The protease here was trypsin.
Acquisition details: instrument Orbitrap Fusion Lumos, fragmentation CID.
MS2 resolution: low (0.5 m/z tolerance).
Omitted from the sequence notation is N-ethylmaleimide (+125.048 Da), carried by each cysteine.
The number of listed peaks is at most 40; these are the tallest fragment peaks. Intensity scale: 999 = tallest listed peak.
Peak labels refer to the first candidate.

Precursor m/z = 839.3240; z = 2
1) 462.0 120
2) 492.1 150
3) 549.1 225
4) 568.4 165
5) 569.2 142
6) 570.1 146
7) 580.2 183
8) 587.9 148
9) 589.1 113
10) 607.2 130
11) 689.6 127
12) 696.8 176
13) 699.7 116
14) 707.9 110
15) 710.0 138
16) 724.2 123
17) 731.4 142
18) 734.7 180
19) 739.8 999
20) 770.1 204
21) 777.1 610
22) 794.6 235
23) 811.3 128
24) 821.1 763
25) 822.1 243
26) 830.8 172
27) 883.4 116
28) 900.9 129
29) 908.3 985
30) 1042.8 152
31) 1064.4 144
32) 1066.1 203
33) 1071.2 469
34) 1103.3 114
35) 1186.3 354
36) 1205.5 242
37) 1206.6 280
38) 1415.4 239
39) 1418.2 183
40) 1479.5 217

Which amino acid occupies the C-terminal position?
K, that is, lysine.

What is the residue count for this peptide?
Residues: 13.

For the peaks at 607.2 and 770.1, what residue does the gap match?
They sit 162.9 apart, and that matches tyrosine (Y) (residue mass 163.1).

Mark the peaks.
y(4) at 462.0 | y(5) at 549.1 | y(6) at 777.1 | y(7) at 908.3 | y(8) at 1071.2 | y(9) at 1186.3 | y(11) at 1415.4 | b(4) at 492.1 | b(5) at 607.2 | b(6) at 770.1 | b(11) at 1418.2

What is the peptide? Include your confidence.
FDNDDYMCSSDLK
Chance of being right: 99%